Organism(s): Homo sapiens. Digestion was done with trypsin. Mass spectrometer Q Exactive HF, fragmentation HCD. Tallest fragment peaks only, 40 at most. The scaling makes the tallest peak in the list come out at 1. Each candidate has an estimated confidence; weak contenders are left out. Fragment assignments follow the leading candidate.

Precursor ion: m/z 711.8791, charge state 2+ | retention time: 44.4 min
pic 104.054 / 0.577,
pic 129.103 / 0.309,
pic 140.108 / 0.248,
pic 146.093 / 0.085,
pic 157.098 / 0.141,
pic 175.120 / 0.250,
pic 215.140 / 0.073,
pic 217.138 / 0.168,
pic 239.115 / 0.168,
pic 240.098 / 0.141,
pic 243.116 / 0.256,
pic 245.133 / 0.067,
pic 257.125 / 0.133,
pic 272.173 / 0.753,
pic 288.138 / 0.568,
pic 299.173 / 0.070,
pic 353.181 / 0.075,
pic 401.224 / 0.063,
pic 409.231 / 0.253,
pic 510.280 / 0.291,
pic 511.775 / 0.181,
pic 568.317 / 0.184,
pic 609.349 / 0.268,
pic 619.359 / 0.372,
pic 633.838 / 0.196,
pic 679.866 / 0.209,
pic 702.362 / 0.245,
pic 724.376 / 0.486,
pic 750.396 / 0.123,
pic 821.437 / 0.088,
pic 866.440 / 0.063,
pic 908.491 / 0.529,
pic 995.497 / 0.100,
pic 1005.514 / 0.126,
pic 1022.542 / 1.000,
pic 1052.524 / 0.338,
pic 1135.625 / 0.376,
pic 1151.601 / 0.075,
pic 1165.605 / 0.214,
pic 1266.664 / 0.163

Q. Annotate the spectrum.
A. 175.12 = y1, 272.17 = y2, 409.23 = y3, 510.28 = y4, 609.35 = y5, 724.38 = y6, 908.49 = y7, 1022.54 = y8, 511.78 = y8^2, 1135.63 = y9, 568.32 = y9^2, 1266.66 = y10, 633.84 = y10^2, 157.10 = b2, 288.14 = b3, 401.22 = b4, 1151.60 = b10, 1005.51 = y8-17, 129.10 = a2, 217.14 = int. MI-28, 239.12 = int. TH, 245.13 = int. MI, 299.17 = int. NK[Propionyl], 104.05 = imm(M)

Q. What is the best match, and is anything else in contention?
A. GVMINK[Propionyl]DVTHPR
Conf.: highly likely
Alternatives: nothing close

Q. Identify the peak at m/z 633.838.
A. The signal at m/z 633.838 is annotated y10^2: the last 10 residues (MINKDVTHPR), charge 2+.

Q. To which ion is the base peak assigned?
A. m/z: 1022.542 | Ion: y8 | Description: the last 8 residues (NKDVTHPR), charge 1+

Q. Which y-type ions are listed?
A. y1, y2, y3, y4, y5, y6, y7, y8, y9 and y10.